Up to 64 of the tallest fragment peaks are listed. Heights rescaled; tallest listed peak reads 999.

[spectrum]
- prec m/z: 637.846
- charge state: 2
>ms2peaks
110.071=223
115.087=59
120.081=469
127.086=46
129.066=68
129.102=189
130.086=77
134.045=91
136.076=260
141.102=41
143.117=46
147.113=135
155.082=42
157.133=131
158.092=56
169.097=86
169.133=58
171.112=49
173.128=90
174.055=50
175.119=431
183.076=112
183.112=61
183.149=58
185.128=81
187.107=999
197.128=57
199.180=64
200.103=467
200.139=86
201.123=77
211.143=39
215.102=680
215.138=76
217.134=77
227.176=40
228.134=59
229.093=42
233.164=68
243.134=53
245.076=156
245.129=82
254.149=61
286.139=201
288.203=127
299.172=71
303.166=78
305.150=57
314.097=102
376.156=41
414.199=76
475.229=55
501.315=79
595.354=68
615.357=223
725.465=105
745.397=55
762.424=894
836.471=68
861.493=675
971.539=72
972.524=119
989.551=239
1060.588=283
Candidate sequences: {"DVAQVFNNVLR": "very high"}
PTMs: none; Formula: C56H91N17O17; Calculated monoisotopic mass: 1273.6779 Da; Intensity explained: 66%; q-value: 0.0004; Protein match: Protein Mo25 (LOC118273722, A0A2H1W183); Protein positions: 94-104; Protein's organism: Spodoptera frugiperda; Order not fixed by the main ion series: D1-V2, N8-V9
Interpreted peaks: 175.12 y1+, 288.20 y2+, 501.32 y4+, 615.36 y5+, 762.42 y6+, 861.49 y7+, 989.55 y8+, 1060.59 y9+, 215.10 b2+, 286.14 b3+, 414.20 b4+, 158.09 y1-NH3+, 745.40 y6-NH3+, 972.52 y8-NH3+, 187.11 a2+, 143.12 internal VA-CO, 171.11 internal VA, 200.10 internal AQ, 200.14 internal QV-CO, 228.13 internal QV, 229.09 internal NN, 299.17 internal VAQ, 475.23 internal VFNN, 120.08 Imm-F

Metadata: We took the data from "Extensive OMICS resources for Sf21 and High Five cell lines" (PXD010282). Species listed for the study: Spodoptera frugiperda and Trichoplusia ni. Cleavage enzyme: trypsin. Fragment peaks have been charge-reduced to 1+ wherever their charge could be determined.